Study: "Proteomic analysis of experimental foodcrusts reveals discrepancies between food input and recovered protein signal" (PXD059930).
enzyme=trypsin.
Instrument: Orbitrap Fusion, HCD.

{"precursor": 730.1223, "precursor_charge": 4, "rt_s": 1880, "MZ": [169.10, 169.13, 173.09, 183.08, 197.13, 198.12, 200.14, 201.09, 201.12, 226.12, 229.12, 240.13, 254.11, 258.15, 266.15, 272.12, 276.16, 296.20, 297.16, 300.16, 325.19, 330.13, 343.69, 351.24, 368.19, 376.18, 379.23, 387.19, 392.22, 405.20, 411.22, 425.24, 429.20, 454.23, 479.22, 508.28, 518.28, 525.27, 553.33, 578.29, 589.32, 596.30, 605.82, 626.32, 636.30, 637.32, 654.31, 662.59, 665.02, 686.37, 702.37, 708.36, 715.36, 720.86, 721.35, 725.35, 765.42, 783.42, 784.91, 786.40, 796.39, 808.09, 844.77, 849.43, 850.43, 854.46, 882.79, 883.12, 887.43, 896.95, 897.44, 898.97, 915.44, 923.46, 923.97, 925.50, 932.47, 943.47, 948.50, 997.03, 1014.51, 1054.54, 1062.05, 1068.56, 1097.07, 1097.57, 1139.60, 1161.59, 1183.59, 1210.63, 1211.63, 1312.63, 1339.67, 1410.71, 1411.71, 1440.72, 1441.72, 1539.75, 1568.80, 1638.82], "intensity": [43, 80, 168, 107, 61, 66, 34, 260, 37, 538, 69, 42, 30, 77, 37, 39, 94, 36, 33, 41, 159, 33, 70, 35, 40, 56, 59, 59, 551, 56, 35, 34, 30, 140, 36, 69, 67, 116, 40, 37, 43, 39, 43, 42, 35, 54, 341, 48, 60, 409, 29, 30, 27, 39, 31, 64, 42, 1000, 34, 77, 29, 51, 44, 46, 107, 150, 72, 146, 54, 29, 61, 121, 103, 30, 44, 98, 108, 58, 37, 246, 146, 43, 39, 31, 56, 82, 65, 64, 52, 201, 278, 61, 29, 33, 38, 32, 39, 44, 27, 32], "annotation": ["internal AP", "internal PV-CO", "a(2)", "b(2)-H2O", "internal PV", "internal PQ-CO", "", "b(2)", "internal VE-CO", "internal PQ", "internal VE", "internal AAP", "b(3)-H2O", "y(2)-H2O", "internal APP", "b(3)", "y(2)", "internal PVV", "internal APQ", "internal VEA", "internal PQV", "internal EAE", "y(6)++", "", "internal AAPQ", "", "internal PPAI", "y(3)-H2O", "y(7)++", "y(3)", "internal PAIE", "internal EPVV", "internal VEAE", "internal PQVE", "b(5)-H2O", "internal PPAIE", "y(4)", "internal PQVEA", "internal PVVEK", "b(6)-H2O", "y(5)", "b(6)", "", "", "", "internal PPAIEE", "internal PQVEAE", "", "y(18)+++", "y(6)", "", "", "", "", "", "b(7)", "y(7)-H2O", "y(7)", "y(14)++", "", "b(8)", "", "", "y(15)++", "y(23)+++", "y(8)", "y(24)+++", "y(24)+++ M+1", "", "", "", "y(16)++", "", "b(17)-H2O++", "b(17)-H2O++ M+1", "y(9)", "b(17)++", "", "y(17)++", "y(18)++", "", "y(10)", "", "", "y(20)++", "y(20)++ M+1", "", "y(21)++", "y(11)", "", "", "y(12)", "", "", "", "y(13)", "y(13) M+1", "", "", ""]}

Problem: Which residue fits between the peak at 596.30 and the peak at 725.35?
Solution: Observed difference: 129.05. Matching residue: glutamate (E). Residue mass: 129.04.

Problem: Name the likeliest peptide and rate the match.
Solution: EAAPQVEAEPVVEKKEEEAAPPAIEEK
Confidence: 0.99
Next best: none in contention

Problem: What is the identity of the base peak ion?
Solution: The ion y(7) gives the peak at m/z 783.42; it corresponds to the last 7 residues (PPAIEEK), charge 1+.

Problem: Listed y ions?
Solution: y2, y3, y4, y5, y6, y7, y8, y9, y10, y11, y12, y13, y14, y15, y16, y17, y18, y20, y21, y23 and y24.

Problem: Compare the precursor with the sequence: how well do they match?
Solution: We calculate m/z 730.1224, so the error is -0.1 ppm.

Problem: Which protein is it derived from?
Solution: RS2 protein (Rs2, Q9FNT2, Beta vulgaris), residues 79 to 105; the same sequence is also encoded elsewhere (other genes: 1).